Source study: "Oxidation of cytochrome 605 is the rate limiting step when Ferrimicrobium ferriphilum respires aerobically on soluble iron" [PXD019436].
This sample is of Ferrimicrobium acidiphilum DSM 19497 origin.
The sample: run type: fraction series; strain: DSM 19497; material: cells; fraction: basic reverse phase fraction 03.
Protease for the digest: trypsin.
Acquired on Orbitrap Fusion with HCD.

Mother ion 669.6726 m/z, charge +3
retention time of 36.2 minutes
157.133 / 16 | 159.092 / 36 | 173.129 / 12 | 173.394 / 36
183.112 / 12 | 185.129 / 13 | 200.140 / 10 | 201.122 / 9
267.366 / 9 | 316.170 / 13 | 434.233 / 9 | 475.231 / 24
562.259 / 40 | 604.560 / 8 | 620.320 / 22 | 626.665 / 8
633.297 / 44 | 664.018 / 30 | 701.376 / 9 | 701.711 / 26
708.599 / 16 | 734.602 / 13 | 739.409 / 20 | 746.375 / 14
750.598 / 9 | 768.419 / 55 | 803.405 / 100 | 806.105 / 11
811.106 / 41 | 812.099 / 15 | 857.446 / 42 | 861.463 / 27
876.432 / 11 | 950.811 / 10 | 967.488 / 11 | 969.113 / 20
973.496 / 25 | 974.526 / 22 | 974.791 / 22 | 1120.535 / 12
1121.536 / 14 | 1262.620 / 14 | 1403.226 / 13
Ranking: {"AIMASAGTAIM[+15.9949]GIGIASGENR": "probable, 90%"}
Chemical formula: C82H143N25O29S2
Precursor mass error: +1.7 ppm
Bonds covered: 8 of 20
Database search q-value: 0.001
From protein: Cell division protein FtsZ (ftsZ, A0A0D8FTN2)
Taxon: Ferrimicrobium acidiphilum
Residues the ladder does not order: A1-I2, A4-I10, M11-I13, G18-R21
Labelled peaks: 803.405 y8, 633.297 y6, 562.259 y5, 475.231 y4, 157.133 a2, 746.375 y7, 1121.536 y11+i, 316.170 b3, 185.129 b2, 1120.535 y11